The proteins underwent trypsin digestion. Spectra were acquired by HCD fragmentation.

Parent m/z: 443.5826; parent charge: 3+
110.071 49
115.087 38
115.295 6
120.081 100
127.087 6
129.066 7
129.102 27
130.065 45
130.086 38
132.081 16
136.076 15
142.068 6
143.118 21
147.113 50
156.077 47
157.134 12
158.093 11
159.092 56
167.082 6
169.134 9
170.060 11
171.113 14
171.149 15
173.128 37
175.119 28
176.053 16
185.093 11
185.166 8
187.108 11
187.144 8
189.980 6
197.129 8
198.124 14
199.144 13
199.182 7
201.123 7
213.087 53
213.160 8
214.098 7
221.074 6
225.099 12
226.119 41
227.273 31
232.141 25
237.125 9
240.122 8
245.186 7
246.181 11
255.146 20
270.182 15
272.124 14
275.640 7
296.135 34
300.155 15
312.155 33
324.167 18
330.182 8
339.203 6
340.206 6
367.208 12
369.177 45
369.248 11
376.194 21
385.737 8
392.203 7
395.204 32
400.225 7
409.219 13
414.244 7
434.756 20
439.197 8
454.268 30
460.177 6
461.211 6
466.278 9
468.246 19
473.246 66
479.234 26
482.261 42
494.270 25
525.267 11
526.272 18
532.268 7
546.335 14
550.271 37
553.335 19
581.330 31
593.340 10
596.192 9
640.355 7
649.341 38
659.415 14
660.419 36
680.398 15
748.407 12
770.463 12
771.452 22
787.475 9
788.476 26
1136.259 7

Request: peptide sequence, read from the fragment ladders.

A precursor at m/z 443.5826 with charge 3+ means a neutral mass of 1327.726 Da.

From a start of water plus a proton (19.018), the y ions read from the C-terminal end:
y1 156.077: +137.059 = H
y2 255.146: +99.069 = V
y3 392.203: +137.057 = H
y4 479.234: +87.031 = S
y5 550.271: +71.037 = A
y6 649.341: +99.070 = V
y7 748.407: +99.066 = V
From the final y ion to the whole peptide (MH+): 580.33 = a gap that this step does not resolve

Reading from the N-terminal end, the b series starts at a proton (1.007):
b2 197.129: +196.122 = possibly P + V (order not shown)
b3 312.155: +115.026 = D
b? 468.246: +156.091 = possibly R, or G + V (order not shown)
b? 581.330: +113.084 = L/I
b? 680.398: +99.068 = V

Partial sequence: <196.122>D<156.091>LVVASHVH. Mass does not tell L from I, so L stands for either.

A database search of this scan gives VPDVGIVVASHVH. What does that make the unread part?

196.122 = VP (calculated 196.121)
156.091 = VG (calculated 156.090)
The peptide's calculated mass is 1327.725 Da.

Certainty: near certain
Peaks accounted for: {"y1 +H": 156.077, "y2 +V": 255.146, "y3 +H": 392.203, "y4 +S": 479.234, "y4++": 240.122, "y5 +A": 550.271, "y5++": 275.640, "y6 +V": 649.341, "y7 +V": 748.407, "b2 +VP": 197.129, "b3 +D": 312.155, "b5 +VG": 468.246, "b6 +I": 581.330, "b7 +V": 680.398, "y5-H2O": 532.268, "a2": 169.134, "a6": 553.335, "imm H": 110.071}